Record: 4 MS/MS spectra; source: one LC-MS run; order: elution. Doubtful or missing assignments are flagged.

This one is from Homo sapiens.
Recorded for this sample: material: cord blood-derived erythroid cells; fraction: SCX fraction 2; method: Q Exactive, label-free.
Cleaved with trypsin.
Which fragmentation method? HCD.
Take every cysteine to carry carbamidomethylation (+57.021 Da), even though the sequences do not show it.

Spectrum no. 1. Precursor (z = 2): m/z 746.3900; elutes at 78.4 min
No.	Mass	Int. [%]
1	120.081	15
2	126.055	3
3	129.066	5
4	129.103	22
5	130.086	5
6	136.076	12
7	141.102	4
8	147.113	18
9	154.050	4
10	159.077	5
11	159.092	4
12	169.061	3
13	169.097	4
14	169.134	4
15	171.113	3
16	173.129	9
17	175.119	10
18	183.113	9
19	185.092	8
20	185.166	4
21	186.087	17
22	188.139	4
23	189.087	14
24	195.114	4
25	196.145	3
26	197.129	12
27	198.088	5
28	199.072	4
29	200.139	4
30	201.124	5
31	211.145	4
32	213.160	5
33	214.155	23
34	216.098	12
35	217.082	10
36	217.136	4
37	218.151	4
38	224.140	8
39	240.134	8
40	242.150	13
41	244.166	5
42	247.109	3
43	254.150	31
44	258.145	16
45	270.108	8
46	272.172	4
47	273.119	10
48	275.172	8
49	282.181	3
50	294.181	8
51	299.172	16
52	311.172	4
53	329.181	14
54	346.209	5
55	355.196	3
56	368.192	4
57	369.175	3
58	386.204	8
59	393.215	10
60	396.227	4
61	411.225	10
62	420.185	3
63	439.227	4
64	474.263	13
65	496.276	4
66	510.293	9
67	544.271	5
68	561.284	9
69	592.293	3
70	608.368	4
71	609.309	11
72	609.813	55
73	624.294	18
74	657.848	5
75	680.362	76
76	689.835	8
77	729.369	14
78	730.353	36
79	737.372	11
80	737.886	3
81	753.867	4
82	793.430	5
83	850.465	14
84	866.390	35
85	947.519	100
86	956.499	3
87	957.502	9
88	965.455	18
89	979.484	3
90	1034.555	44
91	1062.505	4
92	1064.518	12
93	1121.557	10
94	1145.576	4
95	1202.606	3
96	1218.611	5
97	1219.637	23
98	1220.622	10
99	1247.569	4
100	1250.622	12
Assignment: ASIGQSPGLPSTTFK picked at isotope +1 [0.85]
Calculated monoisotopic mass: 1489.7777 Da; Source protein: Regulation of nuclear pre-mRNA domain-containing protein 2 (RPRD2, Q5VT52); Protein's organism: Homo sapiens
Peak assignments:
- immonium F, 120.081
- y_1-H2O, 129.103
- y_1-NH3, 130.086
- y_1, 147.113
- b_2, 159.077
- int. SIG-H2O, 240.134
- a_3, 244.166
- b_3-H2O, 254.150
- int. SIG, 258.145
- int. GQS, 273.119
- y_2, 294.181
- int. IGQ, 299.172
- b_4-H2O, 311.172
- b_4, 329.181
- int. SPGL, 355.196
- int. SIGQ, 386.204
- b_5-H2O, 439.227
- y_9++, 474.263
- y_4, 496.276
- b_6, 544.271
- b_7-NH3, 624.294
- y_6, 680.362
- y_8, 850.465
- y_9, 947.519
- y_10, 1034.555
- y_11-NH3, 1145.576
- y_12-NH3, 1202.606
- y_12, 1219.637

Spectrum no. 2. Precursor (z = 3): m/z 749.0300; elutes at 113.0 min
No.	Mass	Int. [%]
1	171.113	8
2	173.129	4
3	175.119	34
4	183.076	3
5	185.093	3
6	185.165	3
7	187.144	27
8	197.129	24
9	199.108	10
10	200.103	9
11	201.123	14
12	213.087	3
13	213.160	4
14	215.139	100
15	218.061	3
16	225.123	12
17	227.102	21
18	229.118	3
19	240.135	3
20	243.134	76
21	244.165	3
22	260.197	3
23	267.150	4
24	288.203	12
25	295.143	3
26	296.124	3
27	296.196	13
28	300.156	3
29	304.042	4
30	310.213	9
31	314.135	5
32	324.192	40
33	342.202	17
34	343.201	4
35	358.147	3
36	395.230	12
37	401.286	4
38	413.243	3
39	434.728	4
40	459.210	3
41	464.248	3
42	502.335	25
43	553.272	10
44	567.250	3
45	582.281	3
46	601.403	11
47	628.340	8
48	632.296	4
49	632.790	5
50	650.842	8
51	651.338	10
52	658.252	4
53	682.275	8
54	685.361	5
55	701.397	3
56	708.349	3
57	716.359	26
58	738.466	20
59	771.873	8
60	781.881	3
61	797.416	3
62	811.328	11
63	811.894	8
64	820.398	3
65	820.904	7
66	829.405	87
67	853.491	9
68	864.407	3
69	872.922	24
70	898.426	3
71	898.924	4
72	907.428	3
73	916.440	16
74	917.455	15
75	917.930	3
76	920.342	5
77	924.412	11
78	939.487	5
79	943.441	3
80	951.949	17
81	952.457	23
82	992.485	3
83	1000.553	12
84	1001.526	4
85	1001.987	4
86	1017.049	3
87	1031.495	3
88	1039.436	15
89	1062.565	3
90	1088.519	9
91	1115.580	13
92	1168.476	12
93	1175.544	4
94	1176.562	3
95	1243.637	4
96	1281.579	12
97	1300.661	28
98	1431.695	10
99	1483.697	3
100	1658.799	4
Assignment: ELVASSPEMGQDFDHVTLLR picked at isotope +1 [0.90]
Calculated monoisotopic mass: 2243.0892 Da; Source protein: Spectrin beta chain, erythrocytic (SPTB, P11277); Protein's organism: Homo sapiens
Peak assignments:
- int. VA, 171.113
- int. VT-CO, 173.129
- y_1, 175.119
- int. SP, 185.093
- int. LV-CO, 185.165
- int. PE-CO, 199.108
- int. VT, 201.123
- int. LV, 213.160
- a_2, 215.139
- b_2-H2O, 225.123
- int. PE, 227.102
- b_2, 243.134
- y_2, 288.203
- int. SPE-H2O, 296.124
- int. SPE, 314.135
- b_3-H2O, 324.192
- b_3, 342.202
- b_4-H2O, 395.230
- y_3, 401.286
- b_4, 413.243
- y_4, 502.335
- y_5, 601.403
- y_11++, 650.842
- y_11++ M+1, 651.338
- int. PEMGQD, 658.252
- y_12++, 716.359
- y_6, 738.466
- y_13-H2O++, 771.873
- y_14-H2O++, 820.398
- y_14-NH3++, 820.904
- y_14++, 829.405
- y_7, 853.491
- y_15-NH3++, 864.407
- y_15++, 872.922
- y_16-H2O++, 907.428
- y_16++, 916.440
- y_17-NH3++, 943.441
- y_17++, 951.949
- y_17++ M+1, 952.457
- y_18-H2O++, 992.485
- y_8, 1000.553
- y_9, 1115.580
- y_10, 1243.637
- y_11, 1300.661
- y_12, 1431.695

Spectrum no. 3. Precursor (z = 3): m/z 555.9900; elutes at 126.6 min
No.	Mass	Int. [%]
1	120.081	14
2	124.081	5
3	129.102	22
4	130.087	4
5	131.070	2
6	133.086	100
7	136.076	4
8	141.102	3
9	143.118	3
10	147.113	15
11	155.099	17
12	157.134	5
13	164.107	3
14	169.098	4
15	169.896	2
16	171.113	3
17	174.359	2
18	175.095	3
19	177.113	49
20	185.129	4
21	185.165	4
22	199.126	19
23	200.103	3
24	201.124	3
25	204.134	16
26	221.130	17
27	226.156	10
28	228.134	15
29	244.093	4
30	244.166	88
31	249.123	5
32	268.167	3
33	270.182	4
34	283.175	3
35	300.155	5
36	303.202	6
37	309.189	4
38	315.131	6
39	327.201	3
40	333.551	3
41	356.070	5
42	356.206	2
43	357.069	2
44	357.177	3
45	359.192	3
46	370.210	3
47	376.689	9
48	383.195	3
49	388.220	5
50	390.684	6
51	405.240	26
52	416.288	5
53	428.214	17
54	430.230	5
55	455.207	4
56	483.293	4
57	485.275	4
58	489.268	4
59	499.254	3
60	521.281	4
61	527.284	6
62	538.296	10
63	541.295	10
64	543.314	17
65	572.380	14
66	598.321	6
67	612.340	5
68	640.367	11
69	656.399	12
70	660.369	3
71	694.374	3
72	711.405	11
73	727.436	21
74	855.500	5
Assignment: INEAIVAVQAIIADPK picked at isotope +1 [0.90]
Calculated monoisotopic mass: 1663.9509 Da; Source protein: RNA transcription, translation and transport factor protein (RTRAF, Q9Y224); Protein's organism: Homo sapiens
Peak assignments:
- y_1-H2O, 129.102
- y_1-NH3, 130.087
- y_1, 147.113
- y_2-H2O, 226.156
- b_2, 228.134
- y_2, 244.166
- int. VAV, 270.182
- int. IAD, 300.155
- int. NEA, 315.131
- b_3, 357.177
- y_3, 359.192
- int. AVQA, 370.210
- b_4, 428.214
- y_4, 430.230
- b_5, 541.295
- y_5, 543.314
- b_6, 640.367
- y_6, 656.399
- b_7-NH3, 694.374
- b_7, 711.405
- y_7, 727.436
- y_8, 855.500

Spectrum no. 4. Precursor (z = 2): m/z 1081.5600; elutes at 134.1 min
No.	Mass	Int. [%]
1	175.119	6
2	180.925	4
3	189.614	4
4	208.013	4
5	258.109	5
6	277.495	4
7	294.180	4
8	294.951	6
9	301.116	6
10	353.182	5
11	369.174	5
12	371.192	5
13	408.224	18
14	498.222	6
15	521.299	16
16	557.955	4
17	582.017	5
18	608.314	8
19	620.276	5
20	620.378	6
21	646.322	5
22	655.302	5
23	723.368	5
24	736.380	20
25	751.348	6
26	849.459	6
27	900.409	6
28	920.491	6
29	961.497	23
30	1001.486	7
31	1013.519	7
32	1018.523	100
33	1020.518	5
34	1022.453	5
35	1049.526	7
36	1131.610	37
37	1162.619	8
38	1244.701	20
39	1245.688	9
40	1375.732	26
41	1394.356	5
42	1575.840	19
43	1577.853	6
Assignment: ATNEGLSLMLIGPEDVINFK picked at isotope +1 [0.75]; ATN[Deamidated]EGLSLMLIGPEDVINFK [0.15]
The extra dalton could be deamidation or an isotope peak.
Source protein: ATP-dependent RNA helicase DDX24 (DDX24, Q9GZR7); Protein's organism: Homo sapiens
Peak assignments for the leading candidate:
- y_2, 294.180
- int. NEG, 301.116
- y_3, 408.224
- y_4, 521.299
- y_5, 620.378
- b_7-H2O, 655.302
- b_9-NH3, 900.409
- y_8, 961.497
- y_9-NH3, 1001.486
- y_9, 1018.523
- y_10, 1131.610
- y_11, 1244.701
- y_12, 1375.732
- y_14, 1575.840